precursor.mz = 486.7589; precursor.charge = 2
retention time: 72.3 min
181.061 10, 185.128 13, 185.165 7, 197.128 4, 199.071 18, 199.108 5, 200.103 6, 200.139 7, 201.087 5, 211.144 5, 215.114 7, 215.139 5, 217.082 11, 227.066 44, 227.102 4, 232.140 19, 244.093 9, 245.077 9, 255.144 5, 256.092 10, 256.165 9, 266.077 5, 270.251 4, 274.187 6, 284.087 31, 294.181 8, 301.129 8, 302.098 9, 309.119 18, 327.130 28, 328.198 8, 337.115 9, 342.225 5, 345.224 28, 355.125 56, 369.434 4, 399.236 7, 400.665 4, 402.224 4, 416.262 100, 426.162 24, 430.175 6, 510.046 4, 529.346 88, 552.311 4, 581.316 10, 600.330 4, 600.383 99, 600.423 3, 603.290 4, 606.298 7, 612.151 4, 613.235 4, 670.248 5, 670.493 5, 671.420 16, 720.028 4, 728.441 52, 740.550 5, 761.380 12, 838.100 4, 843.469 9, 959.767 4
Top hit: EDGAALALGR (0.99)
Precursor error: -0.4 ppm; Explained intensity: 70%; Bond coverage: 8 of 9; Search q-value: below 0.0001; Source protein: Transferase (CT1566, Q8KC60); Residues: 167-176; Neutral mass: 971.503 Da
Fragment assignments:
181.061 10 (unknown), 185.128 13 (AL internal), 185.165 7 (unknown), 197.128 4 (unknown), 199.071 18 (unknown), 199.108 5 (unknown), 200.103 6 (GAA internal), 200.139 7 (unknown), 201.087 5 (unknown), 211.144 5 (unknown), 215.114 7 (y2-NH3+), 215.139 5 (unknown), 217.082 11 (a2+), 227.066 44 (b2-H2O+), 227.102 4 (unknown), 232.140 19 (y2+), 244.093 9 (DGA internal), 245.077 9 (b2+), 255.144 5 (unknown), 256.092 10 (unknown), 256.165 9 (AAL internal), 266.077 5 (unknown), 270.251 4 (unknown), 274.187 6 (unknown), 284.087 31 (b3-H2O+), 294.181 8 (unknown), 301.129 8 (unknown), 302.098 9 (b3+), 309.119 18 (unknown), 327.130 28 (unknown), 328.198 8 (y3-NH3+), 337.115 9 (unknown), 342.225 5 (unknown), 345.224 28 (y3+), 355.125 56 (b4-H2O+), 369.434 4 (unknown), 399.236 7 (y4-NH3+), 400.665 4 (unknown), 402.224 4 (unknown), 416.262 100 (y4+), 426.162 24 (b5-H2O+), 430.175 6 (unknown), 510.046 4 (unknown), 529.346 88 (y5+), 552.311 4 (unknown), 581.316 10 (unknown), 600.330 4 (unknown), 600.383 99 (y6+), 600.423 3 (unknown), 603.290 4 (unknown), 606.298 7 (unknown), 612.151 4 (unknown), 613.235 4 (unknown), 670.248 5 (unknown), 670.493 5 (unknown), 671.420 16 (y7+), 720.028 4 (unknown), 728.441 52 (y8+), 740.550 5 (unknown), 761.380 12 (unknown), 838.100 4 (unknown), 843.469 9 (y9+), 959.767 4 (unknown)

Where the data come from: The sample comes from Chlorobaculum tepidum TLS. Sample details: material: whole cell lysate; time: 40 hours post incubation. Peptides were produced with trypsin as the protease. Fragmentation: HCD.